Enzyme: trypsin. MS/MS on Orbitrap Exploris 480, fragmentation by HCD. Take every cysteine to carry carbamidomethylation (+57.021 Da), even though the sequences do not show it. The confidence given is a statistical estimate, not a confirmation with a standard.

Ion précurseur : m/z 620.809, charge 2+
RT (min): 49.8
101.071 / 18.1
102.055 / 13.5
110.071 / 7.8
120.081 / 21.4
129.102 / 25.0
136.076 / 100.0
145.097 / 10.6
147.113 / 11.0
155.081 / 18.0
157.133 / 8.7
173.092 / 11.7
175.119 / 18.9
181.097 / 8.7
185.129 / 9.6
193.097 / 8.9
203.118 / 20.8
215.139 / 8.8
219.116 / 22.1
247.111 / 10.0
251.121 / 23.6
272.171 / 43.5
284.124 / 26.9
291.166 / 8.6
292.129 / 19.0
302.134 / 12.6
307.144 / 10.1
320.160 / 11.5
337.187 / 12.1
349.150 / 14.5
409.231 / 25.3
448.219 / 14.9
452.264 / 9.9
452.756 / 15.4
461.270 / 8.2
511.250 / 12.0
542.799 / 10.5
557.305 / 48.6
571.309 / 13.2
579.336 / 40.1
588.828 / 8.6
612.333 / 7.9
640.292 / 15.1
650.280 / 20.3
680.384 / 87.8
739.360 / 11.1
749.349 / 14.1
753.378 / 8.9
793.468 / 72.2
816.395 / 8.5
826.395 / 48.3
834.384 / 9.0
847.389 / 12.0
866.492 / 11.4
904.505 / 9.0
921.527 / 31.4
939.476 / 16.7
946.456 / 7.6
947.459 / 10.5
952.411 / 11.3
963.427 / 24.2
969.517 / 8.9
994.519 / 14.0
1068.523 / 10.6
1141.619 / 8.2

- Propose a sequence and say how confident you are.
  ATEISVEGYSGK - very high, 99%

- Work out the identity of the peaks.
  y1 = 147.113, y3 = 291.166, y5 = 511.250, y6 = 640.292, y7 = 739.360, y8 = 826.395, y9 = 939.476, y10 = 1068.523, b2 = 173.092, b3 = 302.134, y1-H2O = 129.102, b2-H2O = 155.081, b3-H2O = 284.124, a2 = 145.097, immonium E = 102.055, immonium Y = 136.076
Probably mixed in: VGYQLTGIHPR, 2+, precursor 620.84. Ions: y1 = 175.119, y2 = 272.171, b3 = 320.160, y3 = 409.231, b4 = 448.219, y5 = 579.336, y6 = 680.384, y7 = 793.468, y8 = 921.527, b9 = 969.517